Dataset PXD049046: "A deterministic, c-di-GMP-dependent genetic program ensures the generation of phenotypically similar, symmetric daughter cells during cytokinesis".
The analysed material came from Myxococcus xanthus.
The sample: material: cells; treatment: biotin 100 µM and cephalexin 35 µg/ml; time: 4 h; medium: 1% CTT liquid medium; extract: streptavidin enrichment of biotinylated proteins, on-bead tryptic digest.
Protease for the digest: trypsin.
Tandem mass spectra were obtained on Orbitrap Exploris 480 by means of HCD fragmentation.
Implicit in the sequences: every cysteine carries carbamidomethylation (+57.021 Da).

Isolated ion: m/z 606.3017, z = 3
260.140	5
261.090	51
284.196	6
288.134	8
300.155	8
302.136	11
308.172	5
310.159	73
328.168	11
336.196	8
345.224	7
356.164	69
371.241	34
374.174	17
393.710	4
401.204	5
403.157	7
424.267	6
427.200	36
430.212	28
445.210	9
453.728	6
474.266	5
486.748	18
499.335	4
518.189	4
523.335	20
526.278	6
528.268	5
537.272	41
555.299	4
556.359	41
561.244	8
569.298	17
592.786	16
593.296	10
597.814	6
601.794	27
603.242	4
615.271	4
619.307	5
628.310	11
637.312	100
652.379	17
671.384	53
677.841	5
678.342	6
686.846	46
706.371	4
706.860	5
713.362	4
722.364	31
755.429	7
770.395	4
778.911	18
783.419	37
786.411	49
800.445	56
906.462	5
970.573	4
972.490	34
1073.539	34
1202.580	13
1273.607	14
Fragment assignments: 371.241 y(3) | 499.335 y(4) | 556.359 y(5) | 671.384 y(6) | 336.196 y(6)++ | 786.411 y(7) | 393.710 y(7)++ | 972.490 y(8) | 486.748 y(8)++ | 1073.539 y(9) | 537.272 y(9)++ | 1202.580 y(10) | 601.794 y(10)++ | 1273.607 y(11) | 637.312 y(11)++ | 686.846 y(12)++ | 722.364 y(13)++ | 778.911 y(14)++ | 261.090 b(2) | 374.174 b(3) | 445.210 b(4) | 528.268 y(9)-H2O++ | 592.786 y(10)-H2O++ | 628.310 y(11)-H2O++ | 677.841 y(12)-H2O++ | 713.362 y(13)-H2O++ | 770.395 y(14)-NH3++ | 356.164 b(3)-H2O | 427.200 b(4)-H2O | 260.140 internal TW-CO | 284.196 internal LAV | 288.134 internal TW | 300.155 internal VAE | 302.136 internal AET | 401.204 internal VAET | 518.189 internal TWDN[+0.9840] | 678.342 y(12)-H2O++ isotope
Hits: {"EMLAVAETWDN[+0.9840]GKPVR": "99%"}
PTMs: deamidation on N11
Explained intensity: 70%
Cleavages seen: 12 of 15
Observed mass: 1815.883 Da